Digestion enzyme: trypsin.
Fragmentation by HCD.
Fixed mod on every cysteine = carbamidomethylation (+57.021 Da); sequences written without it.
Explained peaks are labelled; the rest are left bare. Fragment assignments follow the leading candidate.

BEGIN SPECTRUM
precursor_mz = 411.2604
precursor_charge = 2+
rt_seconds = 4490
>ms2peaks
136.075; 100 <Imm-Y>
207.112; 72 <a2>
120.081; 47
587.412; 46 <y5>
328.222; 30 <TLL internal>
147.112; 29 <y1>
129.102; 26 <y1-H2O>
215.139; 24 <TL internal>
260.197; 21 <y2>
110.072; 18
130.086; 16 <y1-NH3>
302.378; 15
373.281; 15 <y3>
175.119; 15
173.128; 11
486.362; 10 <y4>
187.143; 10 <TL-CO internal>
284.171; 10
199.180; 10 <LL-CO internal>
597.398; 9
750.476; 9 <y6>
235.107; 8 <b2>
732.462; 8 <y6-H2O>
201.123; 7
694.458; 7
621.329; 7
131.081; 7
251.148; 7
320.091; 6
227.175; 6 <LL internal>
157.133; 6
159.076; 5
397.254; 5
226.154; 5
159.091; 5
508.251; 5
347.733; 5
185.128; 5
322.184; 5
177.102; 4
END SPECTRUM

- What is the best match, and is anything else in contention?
  AYTLLIK 0.99

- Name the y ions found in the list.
  y1, y2, y3, y4, y5 and y6.

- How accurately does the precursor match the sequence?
  Theory gives m/z 411.2602; the error is then +0.5 ppm.